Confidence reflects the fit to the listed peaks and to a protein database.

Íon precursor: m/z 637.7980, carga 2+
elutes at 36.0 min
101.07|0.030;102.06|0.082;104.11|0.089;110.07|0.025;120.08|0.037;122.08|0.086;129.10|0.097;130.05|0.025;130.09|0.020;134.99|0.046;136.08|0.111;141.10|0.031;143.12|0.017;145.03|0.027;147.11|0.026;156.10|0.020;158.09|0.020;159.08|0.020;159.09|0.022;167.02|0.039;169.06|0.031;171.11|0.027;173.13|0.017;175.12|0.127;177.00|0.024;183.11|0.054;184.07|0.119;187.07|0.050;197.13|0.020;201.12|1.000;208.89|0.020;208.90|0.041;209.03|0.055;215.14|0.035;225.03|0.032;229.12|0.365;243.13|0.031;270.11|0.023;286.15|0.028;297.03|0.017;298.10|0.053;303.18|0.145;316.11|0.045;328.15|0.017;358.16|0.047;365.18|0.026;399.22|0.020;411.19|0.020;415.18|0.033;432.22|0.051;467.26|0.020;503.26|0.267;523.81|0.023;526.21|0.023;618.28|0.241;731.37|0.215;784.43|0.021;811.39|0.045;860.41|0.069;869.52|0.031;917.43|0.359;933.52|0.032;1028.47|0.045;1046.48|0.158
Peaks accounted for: y1 = 175.12; y2 = 303.18; y3 = 432.22; y4 = 503.26; y5 = 618.28; y6 = 731.37; y7 = 860.41; y8 = 917.43; y9 = 1046.48; b2 = 229.12; b3 = 358.16; b4 = 415.18; y1-NH3 = 158.09; y2-NH3 = 286.15; y9-H2O = 1028.47; b5-H2O = 526.21; a2 = 201.12; internal EG-CO = 159.08; internal EG-H2O = 169.06; internal EG = 187.07; internal LE-CO = 215.14; internal LE = 243.13; internal EGE-H2O = 298.10; internal EGE = 316.11; imm(Q) = 101.07; imm(E) = 102.06
Candidate: DLEGELDAEQR, probability 99%
PTMs: none; Chemical formula: C51H83N15O23; Precursor error: +2.2 ppm; Share of listed intensity explained: 72%; Backbone bonds with an ion: 9 of 10; Observed mass: 1273.581 Da

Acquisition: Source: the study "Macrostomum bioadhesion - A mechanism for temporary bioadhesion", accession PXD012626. Sample origin: Macrostomum lignano. Sample details: strain: DV1. For digestion, trypsin was used. Mass spectrometer Q Exactive, fragmentation HCD.